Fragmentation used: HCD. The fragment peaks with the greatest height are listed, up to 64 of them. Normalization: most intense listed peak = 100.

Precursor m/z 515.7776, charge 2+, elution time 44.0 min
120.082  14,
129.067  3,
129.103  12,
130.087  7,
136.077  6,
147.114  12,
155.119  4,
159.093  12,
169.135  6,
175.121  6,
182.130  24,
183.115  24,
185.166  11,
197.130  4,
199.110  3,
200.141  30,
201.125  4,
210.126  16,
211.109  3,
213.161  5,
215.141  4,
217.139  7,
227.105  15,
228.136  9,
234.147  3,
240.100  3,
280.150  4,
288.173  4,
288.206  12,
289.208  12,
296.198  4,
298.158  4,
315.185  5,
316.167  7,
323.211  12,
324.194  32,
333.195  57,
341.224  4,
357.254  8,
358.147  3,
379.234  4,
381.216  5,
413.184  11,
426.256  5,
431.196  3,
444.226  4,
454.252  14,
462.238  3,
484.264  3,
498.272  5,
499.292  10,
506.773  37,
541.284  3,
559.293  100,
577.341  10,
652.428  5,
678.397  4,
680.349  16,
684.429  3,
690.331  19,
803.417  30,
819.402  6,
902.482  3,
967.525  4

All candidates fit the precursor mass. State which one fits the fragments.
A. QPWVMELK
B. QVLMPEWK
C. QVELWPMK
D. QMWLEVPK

Option B, QVLMPEWK. Matched fragment ions of the b and y series: 2 for A, 10 for B, 4 for C and 2 for D.

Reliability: 99%
Explained peaks: 129.103 is y1-H2O; 130.087 is y1-NH3; 147.114 is y1; 159.093 is imm W; 185.166 is internal VL-CO; 199.110 is internal PE-CO; 200.141 is a2; 210.126 is b2-H2O; 211.109 is b2-NH3; 213.161 is internal VL; 227.105 is internal PE; 228.136 is b2; 280.150 is y4²⁺; 315.185 is y2-H2O; 316.167 is y2-NH3; 323.211 is b3-H2O; 324.194 is b3-NH3; 333.195 is y2; 341.224 is b3; 358.147 is internal MPE; 413.184 is internal PEW; 444.226 is y3-H2O; 454.252 is b4-H2O; 462.238 is y3; 506.773 is precursor-H2O²⁺; 541.284 is y4-H2O; 559.293 is y4; 680.349 is b6-H2O; 690.331 is y5; 803.417 is y6; 902.482 is y7